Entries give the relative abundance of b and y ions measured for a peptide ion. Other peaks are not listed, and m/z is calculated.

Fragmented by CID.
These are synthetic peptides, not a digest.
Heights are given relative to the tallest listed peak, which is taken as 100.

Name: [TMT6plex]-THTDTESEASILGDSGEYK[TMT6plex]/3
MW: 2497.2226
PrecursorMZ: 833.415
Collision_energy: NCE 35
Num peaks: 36
376.276 17 y1
492.745 3 y7^2+
539.339 33 y2
549.287 8 y8^2+
565.762 12 b8^2+
601.280 32 b9^2+
605.829 3 y9^2+
644.796 39 b10^2+
649.346 3 y10^2+
668.382 14 y3
684.351 3 b4
701.338 17 b11^2+
725.403 38 y4
749.385 6 y12^2+
757.880 77 b12^2+
785.399 5 b5
786.391 38 b13^2+
792.901 6 y13^2+
812.435 27 y5
843.905 11 b14^2+
887.421 53 b15^2+
907.946 3 y15^2+
914.442 3 b6
915.931 9 b16^2+
927.462 27 y6
980.453 71 b17^2+
984.484 100 y7
1061.984 62 b18^2+
1097.568 36 y8
1130.516 3 b8
1201.553 5 b9
1210.652 3 y9
1288.585 3 b10
1297.684 3 y10
1401.670 5 b11
1514.754 2 b12

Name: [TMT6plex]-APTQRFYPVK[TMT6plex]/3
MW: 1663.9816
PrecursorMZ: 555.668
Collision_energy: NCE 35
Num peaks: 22
188.642 2 y1^2+
286.702 10 y3^2+
301.207 21 b1
368.234 2 y4^2+
376.276 32 y1
392.237 35 b5^2+
398.260 1 b2
465.772 8 b6^2+
475.344 12 y2
499.308 9 b3
519.819 5 y6^2+
547.303 10 b7^2+
572.397 68 y3
583.848 3 y7^2+
595.830 6 b8^2+
627.366 8 b4
634.372 2 y8^2+
645.364 12 b9^2+
682.898 100 y9^2+
735.460 19 y4
882.529 14 y5
1093.599 3 b7

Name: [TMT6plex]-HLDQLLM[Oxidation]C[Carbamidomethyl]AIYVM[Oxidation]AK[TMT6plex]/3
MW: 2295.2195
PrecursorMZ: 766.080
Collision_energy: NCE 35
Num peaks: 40
297.678 2 y3^2+
298.174 2 b3^2+
347.212 2 y4^2+
362.203 1 b4^2+
367.229 1 b1
376.276 25 y1
418.745 1 b5^2+
428.744 6 y5^2+
447.313 21 y2
475.287 4 b6^2+
480.313 1 b2
485.286 3 y6^2+
548.805 8 b7^2+
594.348 45 y3
595.340 12 b3
600.820 4 y8^2+
628.820 18 b8^2+
664.339 66 b9^2+
674.337 10 y9^2+
693.417 34 y4
720.881 100 b10^2+
723.399 12 b4
730.879 7 y10^2+
787.421 3 y11^2+
802.412 73 b11^2+
836.483 4 b5
851.947 47 b12^2+
856.480 49 y5
908.964 3 y13^2+
925.464 45 b13^2+
949.567 7 b6
960.983 47 b14^2+
965.506 1 y14^2+
969.564 15 y6
1040.601 2 y7
1096.602 3 b7
1200.632 2 y8
1327.670 3 b9
1440.754 5 b10
1603.817 1 b11

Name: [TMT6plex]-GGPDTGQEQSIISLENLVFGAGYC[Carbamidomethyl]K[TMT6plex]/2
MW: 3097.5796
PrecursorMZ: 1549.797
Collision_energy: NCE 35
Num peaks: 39
536.306 9 y2
556.293 46 b4
657.341 6 b5
699.370 7 y3
714.362 3 b6
756.391 29 y4
800.424 3 y12^2+
827.428 12 y5
842.421 14 b7
884.450 43 y6
900.482 3 y14^2+
971.463 24 b8
1000.540 2 y16^2+
1031.518 71 y7
1064.569 3 y17^2+
1099.522 18 b9
1129.090 6 y18^2+
1130.587 34 y8
1186.554 20 b10
1193.120 8 y19^2+
1221.630 7 y20^2+
1243.671 17 y9
1299.638 36 b11
1329.668 8 y22^2+
1357.714 29 y10
1378.194 7 y23^2+
1406.705 13 y24^2+
1412.722 51 b12
1486.756 100 y11
1499.754 25 b13
1599.840 9 y12
1612.838 12 b14
1686.872 31 y13
1741.881 18 b15
1799.956 14 y14
1855.923 5 b16
1913.040 6 y15
1969.008 14 b17
2000.072 4 y16

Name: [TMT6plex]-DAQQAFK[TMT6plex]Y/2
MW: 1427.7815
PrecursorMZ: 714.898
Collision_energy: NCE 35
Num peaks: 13
345.197 56 b1
416.234 27 b2
539.339 42 y2
544.293 44 b3
624.361 100 b7^2+
672.351 50 b4
686.407 45 y3
743.389 41 b5
757.445 49 y4
885.503 33 y5
890.457 32 b6
1013.562 22 y6
1084.599 45 y7

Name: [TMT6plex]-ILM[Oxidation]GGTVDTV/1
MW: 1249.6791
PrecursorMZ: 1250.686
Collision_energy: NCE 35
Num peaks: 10
456.338 8 b2
603.374 7 b3
660.395 3 b4
717.417 3 b5
795.355 1 y8
818.464 14 b6
908.439 6 y9
917.533 27 b7
1032.560 100 b8
1133.607 24 b9

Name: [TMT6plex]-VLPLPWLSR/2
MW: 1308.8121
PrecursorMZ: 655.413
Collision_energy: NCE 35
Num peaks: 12
262.151 1 y2
329.239 56 b1
375.235 5 y3
442.323 54 b2
539.375 10 b3
658.367 10 y5
771.451 3 y6
868.504 100 y7
935.592 13 b6
981.588 55 y8
1048.676 7 b7
1135.708 6 b8

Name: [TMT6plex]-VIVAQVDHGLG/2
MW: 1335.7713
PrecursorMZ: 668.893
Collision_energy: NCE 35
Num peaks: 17
329.239 3 b1
383.204 9 y4
442.323 5 b2
498.231 16 y5
541.391 7 b3
546.324 100 b8^2+
574.835 58 b9^2+
597.299 11 y6
612.428 10 b4
631.377 74 b10^2+
725.358 1 y7
740.487 20 b5
796.395 4 y8
839.555 34 b6
895.463 3 y9
954.582 18 b7
1008.547 4 y10

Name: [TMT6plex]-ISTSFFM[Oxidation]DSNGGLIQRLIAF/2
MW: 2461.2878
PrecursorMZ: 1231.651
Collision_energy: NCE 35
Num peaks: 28
618.366 4 b4
619.393 4 y5
747.451 8 y6
765.434 8 b5
849.438 4 y15^2+
860.535 8 y7
912.503 12 b6
973.619 8 y8
1000.509 16 b16^2+
1017.012 12 y18^2+
1030.641 8 y9
1057.051 8 b17^2+
1059.538 12 b7
1060.528 8 y19^2+
1087.662 100 y10
1113.593 32 b18^2+
1149.112 32 b19^2+
1174.565 60 b8
1201.705 16 y11
1288.737 56 y12
1375.640 8 b10
1403.764 12 y13
1550.800 4 y14
1602.767 4 b13
1697.868 4 y15
1715.851 8 b14
1844.936 4 y16
1931.968 4 y17

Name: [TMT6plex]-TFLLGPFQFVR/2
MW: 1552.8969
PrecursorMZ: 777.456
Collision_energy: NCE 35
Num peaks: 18
274.187 2 y2
331.218 14 b1
421.256 3 y3
478.286 34 b2
549.314 4 y4
591.370 66 b3
696.383 2 y5
704.454 66 b4
761.476 42 b5
793.436 27 y6
850.457 100 y7
963.541 67 y8
1005.597 10 b7
1076.625 36 y9
1133.656 13 b8
1223.693 40 y10
1280.724 11 b9
1379.792 12 b10

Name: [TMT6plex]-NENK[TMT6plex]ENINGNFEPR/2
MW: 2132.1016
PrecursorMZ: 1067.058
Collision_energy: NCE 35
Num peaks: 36
344.213 11 b1
401.214 4 y3
473.256 25 b2
473.741 7 y8^2+
548.283 9 y4
587.299 13 b3
595.283 1 y10^2+
650.867 5 b7^2+
662.326 7 y5
707.888 18 b8^2+
719.347 29 y6
736.399 9 b9^2+
773.912 8 y11^2+
793.420 44 b10^2+
830.934 80 y12^2+
833.390 47 y7
866.955 41 b11^2+
895.455 27 y13^2+
931.476 99 b12^2+
944.557 51 b4
946.474 32 y8
980.002 40 b13^2+
1060.517 16 y9
1073.599 35 b5
1187.642 42 b6
1189.560 35 y10
1300.726 32 b7
1414.769 27 b8
1471.791 9 b9
1546.818 11 y11
1585.833 18 b10
1660.860 16 y12
1732.902 16 b11
1789.903 7 y13
1861.944 100 b12
1958.997 22 b13

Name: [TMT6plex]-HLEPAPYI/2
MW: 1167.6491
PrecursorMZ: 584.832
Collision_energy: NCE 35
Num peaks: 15
295.165 3 y2
353.708 2 b4^2+
367.229 1 b1
389.226 7 b5^2+
392.218 60 y3
437.753 25 b6^2+
463.255 3 y4
480.313 3 b2
519.284 52 b7^2+
560.308 29 y5
609.356 39 b3
689.350 2 y6
706.409 2 b4
777.446 100 b5
1037.562 1 b7